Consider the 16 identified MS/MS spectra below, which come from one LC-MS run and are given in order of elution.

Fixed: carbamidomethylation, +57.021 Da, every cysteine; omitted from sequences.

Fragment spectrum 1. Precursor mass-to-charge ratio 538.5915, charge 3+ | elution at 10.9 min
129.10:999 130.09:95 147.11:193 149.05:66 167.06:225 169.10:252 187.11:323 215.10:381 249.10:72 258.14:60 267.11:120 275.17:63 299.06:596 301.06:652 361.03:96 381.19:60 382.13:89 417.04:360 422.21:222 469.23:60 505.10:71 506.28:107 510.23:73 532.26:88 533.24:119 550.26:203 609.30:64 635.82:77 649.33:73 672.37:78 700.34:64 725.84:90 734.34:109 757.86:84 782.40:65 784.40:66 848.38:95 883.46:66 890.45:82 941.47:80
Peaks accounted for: 147.11 (y1+) | 275.17 (y2+) | 422.21 (y3+) | 550.26 (y4+) | 649.33 (y5+) | 890.45 (y8+) | 635.82 (y11++) | 700.34 (y12++) | 757.86 (y13++) | 215.10 (b2+) | 609.30 (b5+) | 734.34 (b13++) | 129.10 (y1-H2O+) | 130.09 (y1-NH3+) | 258.14 (y2-NH3+) | 533.24 (y4-NH3+) | 672.37 (y6-CH4SO+) | 941.47 (y9-CH4SO+) | 187.11 (a2+) | 382.13 (internal DEH) | 510.23 (internal DEHK)
ID: VDEHKDGPSVQM(+15.99)QK
Certainty: 99%

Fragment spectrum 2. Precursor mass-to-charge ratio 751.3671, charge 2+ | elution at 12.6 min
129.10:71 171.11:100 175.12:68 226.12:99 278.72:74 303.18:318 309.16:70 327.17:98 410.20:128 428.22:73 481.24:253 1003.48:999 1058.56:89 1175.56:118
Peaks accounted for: 175.12 (y1+) | 303.18 (y2+) | 1003.48 (y10+) | 1175.56 (y12+) | 327.17 (b3+) | 428.22 (b4+) | 309.16 (b3-H2O+) | 410.20 (b4-H2O+) | 481.24 (b5-H2O+) | 171.11 (a2+) | 226.12 (internal PQ)
ID: TPQTAPGATTASDQR
Certainty: 90%

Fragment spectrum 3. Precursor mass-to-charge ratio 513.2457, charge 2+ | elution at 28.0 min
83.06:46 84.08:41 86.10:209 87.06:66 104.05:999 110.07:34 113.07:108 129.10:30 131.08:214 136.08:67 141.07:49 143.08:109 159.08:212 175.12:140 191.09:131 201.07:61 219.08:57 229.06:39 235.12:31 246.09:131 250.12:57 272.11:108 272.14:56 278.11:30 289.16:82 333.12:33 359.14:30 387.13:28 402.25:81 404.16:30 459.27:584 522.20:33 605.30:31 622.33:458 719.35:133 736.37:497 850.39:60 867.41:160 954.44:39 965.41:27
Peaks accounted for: 175.12 (y1+) | 289.16 (y2+) | 402.25 (y3+) | 459.27 (y4+) | 622.33 (y5+) | 736.37 (y6+) | 867.41 (y7+) | 954.44 (y8+) | 159.08 (b2+) | 404.16 (b4+) | 272.14 (y2-NH3+) | 605.30 (y5-NH3+) | 719.35 (y6-NH3+) | 850.39 (y7-NH3+) | 141.07 (b2-H2O+) | 272.11 (b3-H2O+) | 387.13 (b4-NH3+) | 131.08 (a2+) | 191.09 (internal SM-CO) | 201.07 (internal SM-H2O) | 219.08 (internal SM) | 246.09 (internal MN) | 250.12 (internal NY-CO) | 278.11 (internal NY) | 333.12 (internal SMN) | 86.10 (Imm-L/I) | 87.06 (Imm-N) | 104.05 (Imm-M) | 136.08 (Imm-Y)
ID: ASMNYGLNR
Certainty: 99%

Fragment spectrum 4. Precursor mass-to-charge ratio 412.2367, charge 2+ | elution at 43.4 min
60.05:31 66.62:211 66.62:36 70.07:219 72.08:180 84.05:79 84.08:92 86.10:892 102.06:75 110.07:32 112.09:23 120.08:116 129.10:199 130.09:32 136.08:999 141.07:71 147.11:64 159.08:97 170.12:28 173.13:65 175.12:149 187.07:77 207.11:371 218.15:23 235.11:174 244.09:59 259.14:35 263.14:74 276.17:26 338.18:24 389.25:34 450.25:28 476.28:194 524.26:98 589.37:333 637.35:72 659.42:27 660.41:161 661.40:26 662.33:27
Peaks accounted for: 175.12 (y1+) | 276.17 (y2+) | 389.25 (y3+) | 476.28 (y4+) | 589.37 (y5+) | 660.41 (y6+) | 235.11 (b2+) | 259.14 (y2-NH3+) | 207.11 (a2+) | 60.05 (Imm-S) | 86.10 (Imm-L/I) | 112.09 (Imm-R-NH3) | 136.08 (Imm-Y)
ID: YALSLTR
Certainty: 99%

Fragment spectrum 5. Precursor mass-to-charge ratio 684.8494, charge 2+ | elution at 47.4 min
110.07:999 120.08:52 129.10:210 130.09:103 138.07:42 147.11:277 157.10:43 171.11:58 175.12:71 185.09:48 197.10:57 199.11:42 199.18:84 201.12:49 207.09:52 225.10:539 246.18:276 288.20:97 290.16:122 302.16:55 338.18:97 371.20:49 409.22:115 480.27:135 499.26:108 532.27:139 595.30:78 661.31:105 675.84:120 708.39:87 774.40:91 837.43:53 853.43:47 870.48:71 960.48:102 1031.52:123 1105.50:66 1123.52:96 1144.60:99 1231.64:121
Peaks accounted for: 147.11 (y1+) | 246.18 (y2+) | 532.27 (y5+) | 661.31 (y6+) | 774.40 (y7+) | 960.48 (y8+) | 1031.52 (y9+) | 1144.60 (y10+) | 1231.64 (y11+) | 225.10 (b2+) | 338.18 (b3+) | 409.22 (b4+) | 595.30 (b5+) | 708.39 (b6+) | 837.43 (b7+) | 1123.52 (b10+) | 129.10 (y1-H2O+) | 130.09 (y1-NH3+) | 207.09 (b2-H2O+) | 1105.50 (b10-H2O+) | 197.10 (a2+) | 675.84 (p-H2O++) | 201.12 (internal SL) | 110.07 (Imm-H)
ID: HSLAWIEGNDVK
Certainty: 99%

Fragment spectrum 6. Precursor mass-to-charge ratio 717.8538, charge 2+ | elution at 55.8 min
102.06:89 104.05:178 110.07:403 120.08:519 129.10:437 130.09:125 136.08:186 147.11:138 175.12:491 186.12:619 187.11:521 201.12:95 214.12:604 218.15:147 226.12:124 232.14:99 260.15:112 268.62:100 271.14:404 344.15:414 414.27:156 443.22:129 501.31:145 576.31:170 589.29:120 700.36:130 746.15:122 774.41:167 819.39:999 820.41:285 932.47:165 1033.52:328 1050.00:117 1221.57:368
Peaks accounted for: 175.12 (y1+) | 232.14 (y2+) | 576.31 (y6+) | 819.39 (y9+) | 932.47 (y10+) | 1033.52 (y11+) | 1221.57 (y13+) | 214.12 (b2+) | 271.14 (b3+) | 186.12 (a2+) | 201.12 (internal SI) | 104.05 (Imm-M)
ID: NVGMTIGADGSISGR
Certainty: 99%

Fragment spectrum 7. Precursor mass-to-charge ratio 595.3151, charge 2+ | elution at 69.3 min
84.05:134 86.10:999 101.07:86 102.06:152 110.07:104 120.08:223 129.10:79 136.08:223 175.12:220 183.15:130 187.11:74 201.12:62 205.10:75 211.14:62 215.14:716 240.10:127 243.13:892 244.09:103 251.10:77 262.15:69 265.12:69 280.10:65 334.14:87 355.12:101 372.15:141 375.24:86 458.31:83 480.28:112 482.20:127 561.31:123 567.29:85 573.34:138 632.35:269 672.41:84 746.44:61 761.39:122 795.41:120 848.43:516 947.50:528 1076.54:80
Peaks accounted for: 175.12 (y1+) | 262.15 (y2+) | 375.24 (y3+) | 561.31 (y4+) | 632.35 (y5+) | 761.39 (y6+) | 848.43 (y7+) | 947.50 (y8+) | 1076.54 (y9+) | 243.13 (b2+) | 215.14 (a2+) | 187.11 (internal VS) | 201.12 (internal LS) | 84.05 (Imm-E-H2O) | 86.10 (Imm-L/I) | 102.06 (Imm-E)
ID: LEVSEAWLSR
Certainty: 99%

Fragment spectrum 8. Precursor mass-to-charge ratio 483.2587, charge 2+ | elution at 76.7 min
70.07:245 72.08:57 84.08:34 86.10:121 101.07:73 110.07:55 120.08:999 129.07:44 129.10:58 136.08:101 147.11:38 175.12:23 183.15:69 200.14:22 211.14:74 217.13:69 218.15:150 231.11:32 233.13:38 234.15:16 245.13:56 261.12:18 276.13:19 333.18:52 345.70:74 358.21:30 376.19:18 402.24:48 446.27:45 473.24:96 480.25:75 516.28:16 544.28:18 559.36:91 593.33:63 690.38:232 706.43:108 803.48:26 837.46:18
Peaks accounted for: 147.11 (y1+) | 218.15 (y2+) | 333.18 (y3+) | 480.25 (y4+) | 593.33 (y5+) | 690.38 (y6+) | 345.70 (y6++) | 837.46 (y7+) | 129.07 (b2+) | 276.13 (b3+) | 129.10 (y1-H2O+) | 200.14 (y2-H2O+) | 101.07 (a2+) | 183.15 (internal PL-CO) | 211.14 (internal PL) | 217.13 (internal FP-CO) | 245.13 (internal FP) | 358.21 (internal FPL) | 376.19 (internal LFD) | 473.24 (internal PLFD) | 544.28 (internal PLFDA) | 70.07 (Imm-P) | 84.08 (Imm-K-NH3) | 86.10 (Imm-L/I) | 120.08 (Imm-F)
ID: GAFPLFDAK
Certainty: 99%
Probably co-isolated: YPFLASLR (2+, m/z 483.77): 175.12 (y1+) | 261.12 (b2+) | 446.27 (y4+) | 559.36 (y5+) | 706.43 (y6+) | 803.48 (y7+)

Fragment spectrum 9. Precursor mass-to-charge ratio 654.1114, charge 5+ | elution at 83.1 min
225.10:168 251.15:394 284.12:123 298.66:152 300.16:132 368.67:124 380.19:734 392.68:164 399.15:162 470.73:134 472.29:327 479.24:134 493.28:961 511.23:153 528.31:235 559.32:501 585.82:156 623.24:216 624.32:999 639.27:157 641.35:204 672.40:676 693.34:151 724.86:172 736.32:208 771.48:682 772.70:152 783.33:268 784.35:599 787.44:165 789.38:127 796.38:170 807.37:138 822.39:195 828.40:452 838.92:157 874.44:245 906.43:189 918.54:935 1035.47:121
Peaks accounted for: 472.29 (y4+) | 559.32 (y5+) | 672.40 (y6+) | 771.48 (y7+) | 918.54 (y8+) | 528.31 (y9++) | 585.82 (y10++) | 724.86 (y12++) | 789.38 (y13++) | 838.92 (y14++) | 874.44 (y15++) | 828.40 (y22+++) | 251.15 (b2+) | 380.19 (b3+) | 493.28 (b4+) | 624.32 (b5+) | 784.35 (b6+) | 392.68 (b6++) | 225.10 (internal SH) | 284.12 (internal PAD) | 300.16 (internal AVE) | 399.15 (internal PADD) | 511.23 (internal HEIM)
ID: LHEIMCPADDSHLAVEYDDHFVLSPSIR
Certainty: 99%

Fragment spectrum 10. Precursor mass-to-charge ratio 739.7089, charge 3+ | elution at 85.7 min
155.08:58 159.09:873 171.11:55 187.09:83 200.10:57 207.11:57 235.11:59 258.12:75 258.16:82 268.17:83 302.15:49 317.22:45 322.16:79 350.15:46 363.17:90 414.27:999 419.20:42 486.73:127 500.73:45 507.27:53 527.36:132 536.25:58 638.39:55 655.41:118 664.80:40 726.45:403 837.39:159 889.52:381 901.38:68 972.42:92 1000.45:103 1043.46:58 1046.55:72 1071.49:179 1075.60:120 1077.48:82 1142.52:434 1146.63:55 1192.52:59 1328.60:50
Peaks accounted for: 317.22 (y3+) | 414.27 (y4+) | 527.36 (y5+) | 655.41 (y6+) | 726.45 (y7+) | 889.52 (y8+) | 1075.60 (y9+) | 1146.63 (y10+) | 171.11 (b2+) | 507.27 (b5+) | 837.39 (b8+) | 419.20 (b8++) | 1000.45 (b9+) | 500.73 (b9++) | 1071.49 (b10+) | 536.25 (b10++) | 1142.52 (b11+) | 1328.60 (b12+) | 664.80 (b12++) | 638.39 (y6-NH3+) | 155.08 (internal PG) | 200.10 (internal AQ) | 207.11 (internal YA-CO) | 235.11 (internal YA) | 258.12 (internal AW) | 268.17 (internal IPG) | 322.16 (internal WY-CO) | 350.15 (internal WY) | 363.17 (internal YAQ) | 159.09 (Imm-W)
ID: VAAQHSQDYAAWYAQIPGLK
Certainty: 99%

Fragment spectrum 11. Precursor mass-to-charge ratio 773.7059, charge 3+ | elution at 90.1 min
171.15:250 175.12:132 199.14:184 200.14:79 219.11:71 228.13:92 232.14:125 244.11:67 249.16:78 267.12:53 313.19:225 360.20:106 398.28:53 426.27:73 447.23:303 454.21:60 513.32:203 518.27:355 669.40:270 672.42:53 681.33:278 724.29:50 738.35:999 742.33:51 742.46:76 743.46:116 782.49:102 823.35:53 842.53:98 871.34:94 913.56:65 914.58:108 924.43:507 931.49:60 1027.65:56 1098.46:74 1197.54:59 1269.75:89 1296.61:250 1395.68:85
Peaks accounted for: 175.12 (y1+) | 232.14 (y2+) | 360.20 (y3+) | 447.23 (y4+) | 518.27 (y5+) | 681.33 (y6+) | 738.35 (y7+) | 924.43 (y8+) | 199.14 (b2+) | 313.19 (b3+) | 426.27 (b4+) | 931.49 (b8+) | 1296.61 (b11+) | 1395.68 (b12+) | 454.21 (y8-NH3++) | 171.15 (a2+) | 398.28 (a4+) | 200.14 (internal NL-CO) | 228.13 (internal NL) | 244.11 (internal WG)
ID: VVNLFDKDYSDVWGYASQGR
Certainty: 99%

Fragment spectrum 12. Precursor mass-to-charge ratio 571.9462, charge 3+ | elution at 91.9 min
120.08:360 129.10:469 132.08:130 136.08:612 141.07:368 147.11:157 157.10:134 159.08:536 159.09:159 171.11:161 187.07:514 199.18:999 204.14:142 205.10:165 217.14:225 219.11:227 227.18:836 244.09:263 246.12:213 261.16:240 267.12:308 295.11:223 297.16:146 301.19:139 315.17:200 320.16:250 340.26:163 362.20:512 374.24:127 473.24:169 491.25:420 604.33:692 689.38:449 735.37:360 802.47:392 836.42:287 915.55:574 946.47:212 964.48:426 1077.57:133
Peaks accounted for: 147.11 (y1+) | 204.14 (y2+) | 261.16 (y3+) | 362.20 (y4+) | 491.25 (y5+) | 246.12 (y5++) | 604.33 (y6+) | 735.37 (y7+) | 836.42 (y8+) | 964.48 (y10+) | 1077.57 (y11+) | 187.07 (b2+) | 244.09 (b3+) | 129.10 (y1-H2O+) | 473.24 (y5-H2O+) | 946.47 (y10-H2O+) | 159.08 (a2+) | 157.10 (internal GV) | 171.11 (internal IG) | 267.12 (internal YM-CO) | 295.11 (internal YM) | 320.16 (internal GVY) | 136.08 (Imm-Y)
ID: GEGVYMIGATMLETGGK
Certainty: 99%
Probably co-isolated: LLLLTDVAGVK (2+, m/z 571.36): 227.18 (b2+) | 340.26 (b3+) | 374.24 (y4+) | 689.38 (y7+) | 802.47 (y8+) | 915.55 (y9+)

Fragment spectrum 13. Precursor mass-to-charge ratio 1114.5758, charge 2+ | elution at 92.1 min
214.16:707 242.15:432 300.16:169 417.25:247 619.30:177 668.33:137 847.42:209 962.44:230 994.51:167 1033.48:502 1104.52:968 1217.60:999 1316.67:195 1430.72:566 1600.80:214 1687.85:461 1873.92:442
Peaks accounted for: 417.25 (y4+) | 619.30 (y6+) | 847.42 (y8+) | 962.44 (y9+) | 1033.48 (y10+) | 1104.52 (y11+) | 1217.60 (y12+) | 1316.67 (y13+) | 1430.72 (y14+) | 1687.85 (y17+) | 1873.92 (y19+) | 242.15 (b2+) | 668.33 (b7-NH3+) | 214.16 (a2+) | 300.16 (internal IGE)
ID: QIIGESGLNVIAADDLSDAAQK
Certainty: 99%

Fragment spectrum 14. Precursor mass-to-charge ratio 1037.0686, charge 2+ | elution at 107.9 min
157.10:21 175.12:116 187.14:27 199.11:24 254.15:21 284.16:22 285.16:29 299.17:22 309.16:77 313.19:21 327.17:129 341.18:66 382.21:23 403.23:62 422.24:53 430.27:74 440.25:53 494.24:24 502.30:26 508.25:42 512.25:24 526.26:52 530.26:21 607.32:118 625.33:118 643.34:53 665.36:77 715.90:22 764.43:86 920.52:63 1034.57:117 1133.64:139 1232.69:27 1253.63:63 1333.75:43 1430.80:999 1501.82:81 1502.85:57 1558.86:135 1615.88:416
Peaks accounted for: 175.12 (y1+) | 403.23 (y3+) | 502.30 (y4+) | 665.36 (y5+) | 764.43 (y6+) | 920.52 (y8+) | 1034.57 (y9+) | 1133.64 (y10+) | 1232.69 (y11+) | 1333.75 (y12+) | 1430.80 (y13+) | 715.90 (y13++) | 1558.86 (y15+) | 1615.88 (y16+) | 157.10 (b2+) | 643.34 (b8+) | 327.17 (b4-H2O+) | 440.25 (b5-H2O+) | 625.33 (b8-H2O+) | 199.11 (internal PT) | 299.17 (internal IGGA) | 313.19 (internal VVN)
ID: VGSTIGGAPTVVNGVVYVLDR
Certainty: 99%

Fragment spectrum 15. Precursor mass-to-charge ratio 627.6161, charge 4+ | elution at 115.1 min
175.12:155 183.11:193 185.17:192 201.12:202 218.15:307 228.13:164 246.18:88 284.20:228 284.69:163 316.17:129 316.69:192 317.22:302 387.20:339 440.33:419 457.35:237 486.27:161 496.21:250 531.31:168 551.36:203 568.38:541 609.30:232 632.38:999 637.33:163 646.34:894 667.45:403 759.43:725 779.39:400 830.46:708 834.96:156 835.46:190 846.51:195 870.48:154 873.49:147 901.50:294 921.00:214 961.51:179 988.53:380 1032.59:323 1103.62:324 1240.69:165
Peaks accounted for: 246.18 (y2+) | 317.22 (y3+) | 632.38 (y6+) | 316.69 (y6++) | 846.51 (y8+) | 1032.59 (y9+) | 1103.62 (y10+) | 1240.69 (y11+) | 834.96 (y15++) | 870.48 (y16++) | 921.00 (y17++) | 440.33 (b4+) | 568.38 (b5+) | 284.69 (b5++) | 667.45 (b6+) | 551.36 (b5-NH3+) | 873.49 (b16-NH3++) | 183.11 (internal VT-H2O) | 201.12 (internal VT) | 228.13 (internal VQ) | 316.17 (internal PAF) | 387.20 (internal PAFA) | 486.27 (internal PAFAV) | 835.46 (y15++ iso1)
ID: KVLVQVTATDVIHAWTIPAFAVK
Certainty: 99%

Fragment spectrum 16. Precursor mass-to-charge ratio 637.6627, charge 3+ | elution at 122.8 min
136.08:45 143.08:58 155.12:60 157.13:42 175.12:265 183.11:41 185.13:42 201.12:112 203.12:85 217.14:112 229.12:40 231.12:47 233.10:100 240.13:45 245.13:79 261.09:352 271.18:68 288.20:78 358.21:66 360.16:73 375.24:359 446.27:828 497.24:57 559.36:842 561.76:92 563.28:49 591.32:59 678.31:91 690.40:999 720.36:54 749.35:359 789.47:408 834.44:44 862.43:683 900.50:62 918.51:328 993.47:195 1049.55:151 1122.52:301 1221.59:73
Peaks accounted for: 175.12 (y1+) | 288.20 (y2+) | 375.24 (y3+) | 446.27 (y4+) | 559.36 (y5+) | 690.40 (y6+) | 789.47 (y7+) | 918.51 (y8+) | 1049.55 (y9+) | 143.08 (b2+) | 563.28 (b5+) | 678.31 (b6+) | 749.35 (b7+) | 862.43 (b8+) | 993.47 (b9+) | 497.24 (b9++) | 1122.52 (b10+) | 561.76 (b10++) | 1221.59 (b11+) | 271.18 (y2-NH3+) | 358.21 (y3-NH3+) | 900.50 (y8-H2O+) | 834.44 (a8+) | 157.13 (internal AI-CO) | 183.11 (internal SL-H2O) | 185.13 (internal AI) | 201.12 (internal SL) | 203.12 (internal VM-CO) | 217.14 (internal IM-CO) | 229.12 (internal EV) | 231.12 (internal VM) | 233.10 (internal ME-CO) | 245.13 (internal IM) | 261.09 (internal ME) | 360.16 (internal MEV) | 136.08 (Imm-Y)
ID: AAEKYDAIMEVMLASLR
Certainty: 99%

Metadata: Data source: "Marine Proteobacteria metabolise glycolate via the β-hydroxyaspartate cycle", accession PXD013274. The sample material stems from Paracoccus denitrificans PD1222. Conditions of this sample: strain: PD1222; material: cells; time: mid-exponential phase; extract: SDS lysate, tryptic peptides (SP3). Protease: trypsin. Run on Q Exactive.